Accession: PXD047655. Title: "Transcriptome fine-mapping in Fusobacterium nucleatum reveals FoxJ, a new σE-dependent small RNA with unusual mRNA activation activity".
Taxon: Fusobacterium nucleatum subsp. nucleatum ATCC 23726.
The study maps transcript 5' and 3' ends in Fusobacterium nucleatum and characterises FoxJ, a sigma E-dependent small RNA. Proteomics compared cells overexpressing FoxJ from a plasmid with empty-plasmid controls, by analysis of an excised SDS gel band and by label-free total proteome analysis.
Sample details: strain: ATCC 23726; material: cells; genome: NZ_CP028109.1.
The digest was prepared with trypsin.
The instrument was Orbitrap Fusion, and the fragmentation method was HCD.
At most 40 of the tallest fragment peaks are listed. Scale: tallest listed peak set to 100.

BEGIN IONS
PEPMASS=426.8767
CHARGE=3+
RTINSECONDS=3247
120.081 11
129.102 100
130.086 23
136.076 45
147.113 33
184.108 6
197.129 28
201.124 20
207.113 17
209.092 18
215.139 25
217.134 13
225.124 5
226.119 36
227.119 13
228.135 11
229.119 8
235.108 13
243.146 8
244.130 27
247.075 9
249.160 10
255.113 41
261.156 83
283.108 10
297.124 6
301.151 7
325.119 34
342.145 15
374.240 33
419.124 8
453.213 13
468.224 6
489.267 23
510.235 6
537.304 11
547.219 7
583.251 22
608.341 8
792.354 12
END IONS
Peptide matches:
  NPFKGDMDINK | near certain
Mods: none | Molecular formula: C55H87N15O18S | Monoisotopic mass: 1277.6074 Da | Error: +0.7 ppm | Matched intensity: 47% | Cleavages seen: 5 of 10 | Protein: Beta-eliminating lyase (tnaA, D5RF17) | Residues: 215-225 | Taxon: Fusobacterium nucleatum | Observed mass: 1277.608 Da | Order taken from the database: N1-K4, G5-M7
Annotated peaks: 147.11 is y1; 261.16 is y2; 374.24 is y3; 489.27 is y4; 792.35 is y7; 129.10 is y1-H2O; 130.09 is y1-NH3; 243.15 is y2-H2O; 244.13 is y2-NH3; 342.15 is b3-NH3; 184.11 is a2; 301.15 is int. KGD; 419.12 is int. GDMD; 120.08 is F immonium